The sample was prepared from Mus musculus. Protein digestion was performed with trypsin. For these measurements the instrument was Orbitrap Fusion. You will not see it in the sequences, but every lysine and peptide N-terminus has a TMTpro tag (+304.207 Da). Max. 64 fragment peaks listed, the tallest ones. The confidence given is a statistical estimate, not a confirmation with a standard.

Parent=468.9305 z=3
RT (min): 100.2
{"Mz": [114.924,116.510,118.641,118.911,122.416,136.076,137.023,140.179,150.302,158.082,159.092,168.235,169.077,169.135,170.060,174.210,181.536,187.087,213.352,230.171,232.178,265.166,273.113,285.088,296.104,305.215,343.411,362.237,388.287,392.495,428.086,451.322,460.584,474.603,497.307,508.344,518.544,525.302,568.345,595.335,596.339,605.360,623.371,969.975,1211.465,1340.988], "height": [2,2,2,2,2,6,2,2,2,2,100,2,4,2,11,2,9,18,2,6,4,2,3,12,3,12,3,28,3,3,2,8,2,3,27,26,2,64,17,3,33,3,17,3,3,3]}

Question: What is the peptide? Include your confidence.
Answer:
1. GYAWDGK [0.98]

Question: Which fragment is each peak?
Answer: 451.322 = y1, 508.344 = y2, 623.371 = y3, 362.237 = b1, 525.302 = b2, 596.339 = b3, 605.360 = y3-H2O, 497.307 = a2, 568.345 = a3, 136.076 = immonium Y, 159.092 = immonium W, 305.215 = intact tag